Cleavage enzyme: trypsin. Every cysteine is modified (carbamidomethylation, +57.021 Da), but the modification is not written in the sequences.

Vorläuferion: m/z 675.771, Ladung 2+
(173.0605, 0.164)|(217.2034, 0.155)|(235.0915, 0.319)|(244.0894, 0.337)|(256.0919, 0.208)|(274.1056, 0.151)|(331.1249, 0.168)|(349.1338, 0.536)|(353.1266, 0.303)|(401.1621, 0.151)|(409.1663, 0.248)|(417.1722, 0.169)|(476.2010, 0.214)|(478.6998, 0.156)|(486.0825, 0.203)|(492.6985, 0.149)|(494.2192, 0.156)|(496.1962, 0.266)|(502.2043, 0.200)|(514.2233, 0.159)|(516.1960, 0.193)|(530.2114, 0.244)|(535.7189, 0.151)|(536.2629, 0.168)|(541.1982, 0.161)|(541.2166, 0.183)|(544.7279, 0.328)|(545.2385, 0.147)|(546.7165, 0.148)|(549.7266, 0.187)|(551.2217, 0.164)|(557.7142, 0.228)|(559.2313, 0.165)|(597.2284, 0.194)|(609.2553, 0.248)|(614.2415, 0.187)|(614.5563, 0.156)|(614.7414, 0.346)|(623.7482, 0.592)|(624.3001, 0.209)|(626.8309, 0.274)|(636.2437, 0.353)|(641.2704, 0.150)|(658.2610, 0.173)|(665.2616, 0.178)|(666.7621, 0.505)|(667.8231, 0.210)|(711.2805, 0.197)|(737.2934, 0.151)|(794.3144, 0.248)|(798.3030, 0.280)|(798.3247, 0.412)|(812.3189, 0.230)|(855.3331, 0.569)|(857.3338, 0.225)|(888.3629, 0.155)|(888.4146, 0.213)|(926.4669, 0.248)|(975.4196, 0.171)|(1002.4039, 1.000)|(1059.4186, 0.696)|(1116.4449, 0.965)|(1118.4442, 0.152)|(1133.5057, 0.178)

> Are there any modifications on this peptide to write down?
The answer is no.

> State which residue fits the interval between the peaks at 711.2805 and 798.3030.
Observed difference: 87.0225. Matching residue: serine (S). Residue mass: 87.0320.

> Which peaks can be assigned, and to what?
[(235.0915, "y2"), (244.0894, "int. GGE"), (274.1056, "y3-H2O"), (331.1249, "y4-H2O"), (349.1338, "y4"), (492.6985, "b13-H2O++"), (496.1962, "y5"), (530.2114, "b14++"), (546.7165, "y13++"), (549.7266, "b15-H2O++"), (597.2284, "b8"), (614.2415, "b16-H2O++"), (636.2437, "b9-H2O"), (666.7621, "precursor-H2O++"), (711.2805, "b10"), (798.3030, "b11"), (855.3331, "b12"), (1002.4039, "b13"), (1059.4186, "b14"), (1116.4449, "b15")]

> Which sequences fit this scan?
GGSGGSHGGGSGFGGES
Confidence in the match: secure, 99%